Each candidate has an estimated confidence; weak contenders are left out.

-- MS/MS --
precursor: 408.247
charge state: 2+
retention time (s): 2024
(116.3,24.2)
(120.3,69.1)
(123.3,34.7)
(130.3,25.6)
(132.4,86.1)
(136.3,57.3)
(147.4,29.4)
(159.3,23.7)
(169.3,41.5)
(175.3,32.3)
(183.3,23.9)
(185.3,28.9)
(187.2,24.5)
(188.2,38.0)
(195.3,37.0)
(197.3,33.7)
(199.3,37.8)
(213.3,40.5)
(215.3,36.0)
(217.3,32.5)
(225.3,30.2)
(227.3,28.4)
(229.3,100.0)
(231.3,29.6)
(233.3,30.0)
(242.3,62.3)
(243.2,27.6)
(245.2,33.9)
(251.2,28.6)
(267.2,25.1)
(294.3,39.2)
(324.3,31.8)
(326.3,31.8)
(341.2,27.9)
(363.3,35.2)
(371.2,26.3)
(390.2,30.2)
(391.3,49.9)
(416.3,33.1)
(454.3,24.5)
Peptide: LQETLVL
How sure: 85%
Could also be: something else (15%)
Mods: none
Elemental formula: C37H66N8O12
Theoretical neutral mass: 814.4800 Da
Intensity explained: 12%
Bond coverage: 3 of 6
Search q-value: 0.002
Protein match: 40S ribosomal protein S19 (726270, H9KEI2)
Protein positions: 148-154
Neutral mass: 814.479 Da
Order not shown by the fragments: L1-Q2, T4-L5, V6-L7
Ions assigned: 231.3 y2 | 242.3 b2 | 326.3 y3-H2O | 371.2 b3 | 454.3 b4-H2O

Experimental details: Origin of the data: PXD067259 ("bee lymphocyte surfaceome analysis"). Organism(s): Apis mellifera. Experimental condition: material: hemocytes; extract: cell-surface tryptic shaving peptides. Digested with trypsin. Fragmentation: HCD; instrument: Orbitrap Exploris 240. The fragment scans are low resolution (about ±0.5 m/z).